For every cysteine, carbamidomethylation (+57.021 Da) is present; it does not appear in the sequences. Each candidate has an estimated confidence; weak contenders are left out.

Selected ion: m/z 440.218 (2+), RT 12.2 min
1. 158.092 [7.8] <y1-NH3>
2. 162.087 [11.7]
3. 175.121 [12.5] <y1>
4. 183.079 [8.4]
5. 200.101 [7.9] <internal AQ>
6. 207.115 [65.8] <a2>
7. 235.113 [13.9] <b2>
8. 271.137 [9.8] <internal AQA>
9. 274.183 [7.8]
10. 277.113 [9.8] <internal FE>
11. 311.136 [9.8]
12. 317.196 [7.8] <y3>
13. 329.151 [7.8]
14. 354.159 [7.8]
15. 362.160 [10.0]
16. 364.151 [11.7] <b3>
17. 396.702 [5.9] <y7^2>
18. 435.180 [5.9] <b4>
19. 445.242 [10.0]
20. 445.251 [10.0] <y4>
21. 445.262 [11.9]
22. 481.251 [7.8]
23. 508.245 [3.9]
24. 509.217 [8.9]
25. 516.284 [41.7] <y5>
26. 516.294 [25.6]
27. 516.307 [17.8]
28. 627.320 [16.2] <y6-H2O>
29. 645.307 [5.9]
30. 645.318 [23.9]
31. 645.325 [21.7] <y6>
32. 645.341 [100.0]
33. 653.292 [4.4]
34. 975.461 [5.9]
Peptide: SFEAQAAR
Est. probability: 0.99
Share of listed intensity explained: 46%
Stretches of unproven order: none

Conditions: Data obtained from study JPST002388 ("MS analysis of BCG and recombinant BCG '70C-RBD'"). The sample: organism: Mycobacterium bovis BCG; medium: Sauton medium; extract: SDS-PAGE gel band, in-gel trypsin digest. Protease used: trypsin. For these measurements the instrument was TripleTOF 5600.